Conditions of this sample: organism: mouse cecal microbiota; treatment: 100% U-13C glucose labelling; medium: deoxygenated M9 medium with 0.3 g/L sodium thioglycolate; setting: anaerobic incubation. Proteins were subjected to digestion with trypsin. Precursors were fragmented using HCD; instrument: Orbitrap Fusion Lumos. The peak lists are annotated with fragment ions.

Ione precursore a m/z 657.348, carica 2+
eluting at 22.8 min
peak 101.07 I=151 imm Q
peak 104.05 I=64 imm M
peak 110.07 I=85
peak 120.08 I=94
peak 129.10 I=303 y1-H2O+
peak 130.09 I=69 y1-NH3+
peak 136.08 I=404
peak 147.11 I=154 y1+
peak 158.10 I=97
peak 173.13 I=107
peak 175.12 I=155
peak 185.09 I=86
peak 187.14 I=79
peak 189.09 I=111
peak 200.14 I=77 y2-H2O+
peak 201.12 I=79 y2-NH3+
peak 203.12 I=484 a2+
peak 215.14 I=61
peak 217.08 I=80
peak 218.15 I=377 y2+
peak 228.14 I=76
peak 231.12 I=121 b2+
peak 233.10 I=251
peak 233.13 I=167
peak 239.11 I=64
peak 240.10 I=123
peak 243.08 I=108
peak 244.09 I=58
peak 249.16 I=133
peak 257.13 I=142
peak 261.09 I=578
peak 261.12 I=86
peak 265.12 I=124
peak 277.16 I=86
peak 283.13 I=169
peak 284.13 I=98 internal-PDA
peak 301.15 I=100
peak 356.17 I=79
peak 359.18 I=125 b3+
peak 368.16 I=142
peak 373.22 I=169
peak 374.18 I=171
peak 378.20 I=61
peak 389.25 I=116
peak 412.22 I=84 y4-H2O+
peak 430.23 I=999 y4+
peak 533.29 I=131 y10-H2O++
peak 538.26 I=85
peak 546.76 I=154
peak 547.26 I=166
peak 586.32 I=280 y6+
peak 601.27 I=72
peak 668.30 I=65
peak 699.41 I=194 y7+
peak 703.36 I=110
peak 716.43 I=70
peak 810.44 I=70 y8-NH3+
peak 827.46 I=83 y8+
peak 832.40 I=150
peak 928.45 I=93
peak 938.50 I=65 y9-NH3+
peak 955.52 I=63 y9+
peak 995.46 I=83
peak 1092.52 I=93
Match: MVQQQLGVPDAK
Probability correct: 0.99
Modified residues: none | Chemical formula: C56H96N16O18S | Calculated monoisotopic mass: 1312.6809 Da | Cleavages seen: 8 of 11 | Measured neutral mass: 1312.681 Da | Residues the ladder does not order: M1-V2, G7-V8, P9-D10